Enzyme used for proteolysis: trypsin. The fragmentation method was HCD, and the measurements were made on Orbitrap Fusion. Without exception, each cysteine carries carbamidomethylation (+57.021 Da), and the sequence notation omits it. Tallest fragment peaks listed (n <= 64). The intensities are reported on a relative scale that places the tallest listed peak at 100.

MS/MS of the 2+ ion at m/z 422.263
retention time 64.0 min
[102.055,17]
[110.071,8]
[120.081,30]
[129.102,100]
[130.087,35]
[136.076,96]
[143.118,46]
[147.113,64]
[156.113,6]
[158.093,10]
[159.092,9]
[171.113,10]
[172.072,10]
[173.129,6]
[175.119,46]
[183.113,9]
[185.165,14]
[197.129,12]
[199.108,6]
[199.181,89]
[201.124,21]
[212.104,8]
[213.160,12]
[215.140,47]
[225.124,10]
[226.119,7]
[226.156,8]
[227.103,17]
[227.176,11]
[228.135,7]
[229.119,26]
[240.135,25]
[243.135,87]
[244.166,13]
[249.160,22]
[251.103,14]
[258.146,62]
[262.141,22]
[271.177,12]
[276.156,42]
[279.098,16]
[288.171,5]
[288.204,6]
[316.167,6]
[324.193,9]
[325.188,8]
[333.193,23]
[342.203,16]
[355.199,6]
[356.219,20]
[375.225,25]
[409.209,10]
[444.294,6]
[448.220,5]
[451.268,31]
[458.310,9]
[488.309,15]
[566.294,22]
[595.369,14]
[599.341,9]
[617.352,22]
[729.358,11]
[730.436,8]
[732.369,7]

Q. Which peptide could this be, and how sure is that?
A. LIELVEK
Estimated confidence: fairly confident, 90%
Alternatives: none

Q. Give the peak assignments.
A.
- 147.11: y1
- 276.16: y2
- 375.23: y3
- 488.31: y4
- 617.35: y5
- 730.44: y6
- 227.18: b2
- 356.22: b3
- 129.10: y1-H2O
- 130.09: y1-NH3
- 258.15: y2-H2O
- 599.34: y5-H2O
- 199.18: a2
- 324.19: internal ELV-H2O
- 342.20: internal ELV
- 102.06: imm E